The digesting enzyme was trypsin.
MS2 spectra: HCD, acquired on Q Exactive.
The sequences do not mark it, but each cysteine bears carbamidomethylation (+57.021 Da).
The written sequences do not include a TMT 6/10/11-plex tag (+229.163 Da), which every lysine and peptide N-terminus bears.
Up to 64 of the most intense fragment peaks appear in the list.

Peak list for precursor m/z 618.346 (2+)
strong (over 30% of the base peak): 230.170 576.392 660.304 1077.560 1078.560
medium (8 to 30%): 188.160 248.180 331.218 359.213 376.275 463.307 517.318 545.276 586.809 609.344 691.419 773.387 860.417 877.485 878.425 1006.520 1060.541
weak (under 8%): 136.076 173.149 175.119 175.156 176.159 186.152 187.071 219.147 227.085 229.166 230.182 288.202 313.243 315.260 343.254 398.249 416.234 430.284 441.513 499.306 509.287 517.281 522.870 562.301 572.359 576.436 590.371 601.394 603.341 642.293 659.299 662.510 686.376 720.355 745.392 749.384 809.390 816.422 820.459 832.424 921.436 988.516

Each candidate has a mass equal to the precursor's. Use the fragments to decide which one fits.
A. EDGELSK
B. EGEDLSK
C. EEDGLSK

EGEDLSK, candidate B. Match counts for b and y ions: 8 for A, 12 for B and 8 for C.

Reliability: firm, 99%
Labelled peaks: 376.275 y1; 463.307 y2; 576.392 y3; 691.419 y4; 820.459 y5; 877.485 y6; 359.213 b1; 416.234 b2; 545.276 b3; 660.304 b4; 773.387 b5; 860.417 b6; 642.293 b4-H2O; 331.218 a1; 517.281 a3; 745.392 a5; 832.424 a6; 609.344 parent-H2O(2+); 187.071 int GE; 230.170 cleaved tag